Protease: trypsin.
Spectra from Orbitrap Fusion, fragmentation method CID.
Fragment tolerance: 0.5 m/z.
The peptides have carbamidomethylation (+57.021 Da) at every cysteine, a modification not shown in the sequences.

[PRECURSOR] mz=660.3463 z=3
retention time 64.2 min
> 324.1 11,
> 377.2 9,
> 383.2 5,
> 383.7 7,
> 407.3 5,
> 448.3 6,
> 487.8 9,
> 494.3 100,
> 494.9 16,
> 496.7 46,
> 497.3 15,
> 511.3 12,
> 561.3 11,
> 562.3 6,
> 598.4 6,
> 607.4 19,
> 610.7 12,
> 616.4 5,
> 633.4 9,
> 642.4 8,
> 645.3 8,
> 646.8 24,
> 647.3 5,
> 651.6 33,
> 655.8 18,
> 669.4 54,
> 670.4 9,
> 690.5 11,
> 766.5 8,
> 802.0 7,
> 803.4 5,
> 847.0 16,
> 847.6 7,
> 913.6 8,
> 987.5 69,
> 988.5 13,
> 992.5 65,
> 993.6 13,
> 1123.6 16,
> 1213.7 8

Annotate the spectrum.
y3 +TEK	377.2
y4 +A	448.3
y5 +L	561.3
y6 +E	690.5
y7 +L	803.4
y9 +PS	987.5
y9++	494.3
y11 +PE	1213.7
y11++	607.4
y12++ +P	655.8
y16++	847.0
b7	669.4
b8 +P	766.5
b8++	383.7
b10 +PE	992.5
b10++	496.7
b13++ +PSL	645.3
b16++ +ELA	802.0
y11-H2O++	598.4
y12-H2O++	646.8
b10-H2O++	487.8
b7 isotope	670.4
y9 isotope	988.5
b10 isotope	993.6

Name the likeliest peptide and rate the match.
#1 ASKPVGEPPEPSLELATEK	0.99

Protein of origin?
Uncharacterized protein (AB1Y20_021734, A0AB34JN27), residues 11 to 29.